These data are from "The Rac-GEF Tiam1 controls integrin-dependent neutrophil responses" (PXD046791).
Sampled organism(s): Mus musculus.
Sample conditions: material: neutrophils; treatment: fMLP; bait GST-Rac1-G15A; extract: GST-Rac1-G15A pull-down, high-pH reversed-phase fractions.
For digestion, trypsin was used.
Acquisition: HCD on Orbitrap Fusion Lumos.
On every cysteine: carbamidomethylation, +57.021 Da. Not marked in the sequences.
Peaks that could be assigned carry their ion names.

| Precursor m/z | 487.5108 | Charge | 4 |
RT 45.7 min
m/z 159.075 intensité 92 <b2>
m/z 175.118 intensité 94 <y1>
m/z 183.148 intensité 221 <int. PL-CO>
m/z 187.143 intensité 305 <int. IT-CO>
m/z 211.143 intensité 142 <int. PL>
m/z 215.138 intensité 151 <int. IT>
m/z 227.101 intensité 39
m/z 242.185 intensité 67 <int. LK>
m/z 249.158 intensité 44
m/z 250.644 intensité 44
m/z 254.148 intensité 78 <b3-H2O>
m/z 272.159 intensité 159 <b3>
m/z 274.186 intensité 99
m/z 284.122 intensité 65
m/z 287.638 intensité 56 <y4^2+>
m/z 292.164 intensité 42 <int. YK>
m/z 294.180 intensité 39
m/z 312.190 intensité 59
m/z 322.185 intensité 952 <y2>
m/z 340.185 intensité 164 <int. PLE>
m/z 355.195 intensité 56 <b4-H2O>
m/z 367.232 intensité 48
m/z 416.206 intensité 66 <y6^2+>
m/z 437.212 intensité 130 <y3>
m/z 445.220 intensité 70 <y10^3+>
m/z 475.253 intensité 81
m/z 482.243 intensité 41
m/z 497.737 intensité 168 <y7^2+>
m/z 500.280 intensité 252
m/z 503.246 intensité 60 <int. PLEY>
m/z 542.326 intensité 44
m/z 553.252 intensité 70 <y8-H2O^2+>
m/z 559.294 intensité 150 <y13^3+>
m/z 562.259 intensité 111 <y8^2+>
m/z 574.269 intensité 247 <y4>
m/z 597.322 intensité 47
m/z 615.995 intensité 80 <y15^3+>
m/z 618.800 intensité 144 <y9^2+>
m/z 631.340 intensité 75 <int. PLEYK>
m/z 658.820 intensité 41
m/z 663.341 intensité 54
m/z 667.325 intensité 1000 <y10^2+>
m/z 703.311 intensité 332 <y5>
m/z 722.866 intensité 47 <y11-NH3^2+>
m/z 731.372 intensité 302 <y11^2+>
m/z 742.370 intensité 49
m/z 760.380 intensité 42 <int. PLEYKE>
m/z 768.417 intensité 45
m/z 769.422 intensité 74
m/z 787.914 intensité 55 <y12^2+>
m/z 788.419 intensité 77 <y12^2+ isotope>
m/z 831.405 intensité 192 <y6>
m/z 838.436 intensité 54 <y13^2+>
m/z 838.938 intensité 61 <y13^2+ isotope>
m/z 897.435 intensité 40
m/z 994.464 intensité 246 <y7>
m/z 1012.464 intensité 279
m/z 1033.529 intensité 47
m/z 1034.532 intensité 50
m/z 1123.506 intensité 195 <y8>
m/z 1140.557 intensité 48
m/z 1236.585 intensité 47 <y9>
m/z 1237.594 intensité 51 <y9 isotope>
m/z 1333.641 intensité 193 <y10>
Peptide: TGITLKPLEYKEHDFR (confidence 99%)
Intensity explained: 81% | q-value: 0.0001 | Protein's organism: Mus musculus